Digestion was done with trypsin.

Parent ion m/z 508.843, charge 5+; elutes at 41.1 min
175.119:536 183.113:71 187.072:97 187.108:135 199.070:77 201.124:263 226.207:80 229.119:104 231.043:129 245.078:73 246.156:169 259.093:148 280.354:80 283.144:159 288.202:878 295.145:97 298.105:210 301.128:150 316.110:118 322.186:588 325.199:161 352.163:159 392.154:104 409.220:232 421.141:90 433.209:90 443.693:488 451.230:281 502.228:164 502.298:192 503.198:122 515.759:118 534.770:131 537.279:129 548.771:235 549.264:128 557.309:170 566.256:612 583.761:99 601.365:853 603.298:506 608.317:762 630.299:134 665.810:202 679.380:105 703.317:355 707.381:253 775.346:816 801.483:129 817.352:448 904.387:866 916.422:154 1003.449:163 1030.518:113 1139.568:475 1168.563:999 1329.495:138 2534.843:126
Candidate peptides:
  APRPGEVHGEHYFFVNHDEFR, high, 99%
Calculated monoisotopic mass: 2539.1781 Da
Explained intensity: 31%
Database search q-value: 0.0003
Neutral mass: 2539.179 Da
Residues the ladder does not order: A1-R3, P4-E6, H8-E10, H11-Y12
Matched peaks:
y1	175.12
y2	322.19
b3	325.20
y5 2+	352.16
y3	451.23
b10 2+	515.76
int. PRPGE	537.28
y4	566.26
b6	608.32
b12 2+	665.81
y5	703.32
b7	707.38
y6	817.35
y7	916.42
b10	1030.52